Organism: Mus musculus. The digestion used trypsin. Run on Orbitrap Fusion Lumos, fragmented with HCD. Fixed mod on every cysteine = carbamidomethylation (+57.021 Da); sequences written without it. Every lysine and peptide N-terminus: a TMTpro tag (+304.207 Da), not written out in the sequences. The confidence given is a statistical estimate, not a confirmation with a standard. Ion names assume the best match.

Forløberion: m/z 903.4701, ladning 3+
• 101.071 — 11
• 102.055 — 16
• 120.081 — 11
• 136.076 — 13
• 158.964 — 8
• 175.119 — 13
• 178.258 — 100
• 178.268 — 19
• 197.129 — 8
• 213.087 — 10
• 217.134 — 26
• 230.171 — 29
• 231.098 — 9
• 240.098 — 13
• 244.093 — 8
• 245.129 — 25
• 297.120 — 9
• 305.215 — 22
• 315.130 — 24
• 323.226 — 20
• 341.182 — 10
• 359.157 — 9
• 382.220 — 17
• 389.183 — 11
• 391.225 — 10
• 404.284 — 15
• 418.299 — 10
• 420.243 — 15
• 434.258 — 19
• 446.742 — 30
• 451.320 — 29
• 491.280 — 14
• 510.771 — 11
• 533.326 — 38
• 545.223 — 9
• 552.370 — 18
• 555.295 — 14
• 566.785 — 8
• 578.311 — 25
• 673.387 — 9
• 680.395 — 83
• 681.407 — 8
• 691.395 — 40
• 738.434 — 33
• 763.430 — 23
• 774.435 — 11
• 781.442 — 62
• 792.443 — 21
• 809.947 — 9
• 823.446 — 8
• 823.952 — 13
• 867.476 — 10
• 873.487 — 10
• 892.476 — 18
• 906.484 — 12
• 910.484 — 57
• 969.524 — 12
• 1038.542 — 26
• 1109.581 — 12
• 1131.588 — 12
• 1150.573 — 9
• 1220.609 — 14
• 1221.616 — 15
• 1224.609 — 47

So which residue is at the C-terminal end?
K (lysine).

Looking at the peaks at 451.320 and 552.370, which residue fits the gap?
The spacing of 101.050 matches threonine (T), whose residue mass is 101.048.

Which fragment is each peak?
101.071 → Imm-Q
102.055 → Imm-E
120.081 → Imm-F
136.076 → Imm-Y
305.215 → whole tag
315.130 → internal QDA
420.243 → b1+
451.320 → y1+
491.280 → b2+
552.370 → y2+
578.311 → b3+
673.387 → b4-H2O+
681.407 → y3+
691.395 → b4+
738.434 → y4+
774.435 → b5-H2O+
792.443 → b5+
867.476 → y5+
906.484 → b6+
1131.588 → y7+
1220.609 → b9+
1221.616 → b9+ isotope

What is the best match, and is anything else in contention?
DASLTNQDALPFYTEGETK (confidence 99%)

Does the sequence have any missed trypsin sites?
No missed cleavages.

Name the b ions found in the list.
b1, b2, b3, b4, b5, b6 and b9.

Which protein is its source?
Microtubule-actin cross-linking factor 1, isoforms 1/2/3/4 (Macf1, Q9QXZ0), residues 3025 to 3043.